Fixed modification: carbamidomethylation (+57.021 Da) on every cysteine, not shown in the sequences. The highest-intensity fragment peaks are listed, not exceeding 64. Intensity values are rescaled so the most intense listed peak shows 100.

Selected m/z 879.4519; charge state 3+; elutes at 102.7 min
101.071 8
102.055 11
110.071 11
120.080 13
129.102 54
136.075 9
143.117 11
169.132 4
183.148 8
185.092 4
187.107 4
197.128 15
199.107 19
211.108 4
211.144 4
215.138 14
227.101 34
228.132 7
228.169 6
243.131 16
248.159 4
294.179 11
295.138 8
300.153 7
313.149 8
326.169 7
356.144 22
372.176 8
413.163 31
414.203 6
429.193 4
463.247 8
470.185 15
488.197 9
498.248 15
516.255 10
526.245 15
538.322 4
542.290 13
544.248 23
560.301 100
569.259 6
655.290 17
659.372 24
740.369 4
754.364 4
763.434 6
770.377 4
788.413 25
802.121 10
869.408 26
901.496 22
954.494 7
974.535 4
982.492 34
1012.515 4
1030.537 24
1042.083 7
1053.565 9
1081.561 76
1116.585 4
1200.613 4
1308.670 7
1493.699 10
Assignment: VGYSHPVEIVPEEGIEIEVPSQTK
Conf.: 0.99
Mods: none
Precursor mass error: -1.6 ppm
Explained intensity: 82%
Bond coverage: 13 of 23
Protein match: Large ribosomal subunit protein uL6 (rplF, P46898)
Taxon: Bacillus subtilis
Identified fragments: immonium Q 101.07, immonium E 102.06, immonium H 110.07, a_2+ 129.10, immonium Y 136.08, internal-PV-CO 169.13, internal-PS 185.09, internal-PV 197.13, internal-PE-CO 199.11, internal-EI-CO 215.14, internal-PE 227.10, internal-EI 243.13, y_2+ 248.16, internal-PSQ-H2O 295.14, internal-EGI 300.15, internal-PSQ 313.15, internal-PVE 326.17, internal-PEE 356.14, internal-EIE 372.18, internal-PEEG 413.16, internal-EEGI 429.19, y_4+ 463.25, a_5+ 516.26, b_5-H2O+ 526.25, internal-PVEIV 538.32, y_5-H2O+ 542.29, b_5+ 544.25, y_5+ 560.30, internal-PEEGIE 655.29, y_6+ 659.37, b_7+ 740.37, y_7+ 788.41, b_8+ 869.41, y_8+ 901.50, a_9+ 954.49, b_9+ 982.49, y_9-H2O+ 1012.52, y_9+ 1030.54, a_10+ 1053.57, b_10+ 1081.56, b_14+ 1493.70

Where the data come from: The origin of the sample is Bacillus subtilis subsp. subtilis str. 168. Recorded for this sample: strain: 168 trp+; material: cells (intracellular proteins); extract: Lys-C digest; method: Q Exactive, HCD. Method used for fragmentation: HCD.